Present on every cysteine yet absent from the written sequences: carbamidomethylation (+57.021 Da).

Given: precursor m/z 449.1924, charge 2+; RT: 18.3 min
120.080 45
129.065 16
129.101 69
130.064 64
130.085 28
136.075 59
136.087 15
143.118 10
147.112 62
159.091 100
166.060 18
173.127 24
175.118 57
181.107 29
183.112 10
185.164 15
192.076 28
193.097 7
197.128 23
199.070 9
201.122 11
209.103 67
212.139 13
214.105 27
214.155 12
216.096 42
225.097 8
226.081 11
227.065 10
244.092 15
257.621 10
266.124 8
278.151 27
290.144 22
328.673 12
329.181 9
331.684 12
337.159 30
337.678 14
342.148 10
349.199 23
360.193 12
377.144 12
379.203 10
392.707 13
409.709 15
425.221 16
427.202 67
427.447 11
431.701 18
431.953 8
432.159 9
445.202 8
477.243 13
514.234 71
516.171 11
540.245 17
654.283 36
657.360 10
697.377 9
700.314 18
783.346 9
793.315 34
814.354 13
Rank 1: NENDFMK
Confidence: 99%
Calculated mass: 896.3698 Da
Precursor error: +0.5 ppm
Bonds covered: 5 of 6
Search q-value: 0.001
Source protein: Eukaryotic translation initiation factor 4C (eif-1.a, Q9TXU7)
Position in protein: 17-23
Protein's organism: Caenorhabditis elegans
Neutral mass: 896.370 Da
Interpreted peaks: 147.11 y1; 278.15 y2; 425.22 y3; 540.25 y4; 654.28 y5; 244.09 b2; 129.10 y1-H2O; 130.09 y1-NH3; 226.08 b2-H2O; 227.07 b2-NH3; 216.10 a2; 377.14 internal NDF; 120.08 imm F

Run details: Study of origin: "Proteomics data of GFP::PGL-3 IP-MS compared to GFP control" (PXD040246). Taxon: Caenorhabditis elegans. Peptides were generated by digestion with trypsin. The instrument was Orbitrap Exploris 480, and the fragmentation method was HCD.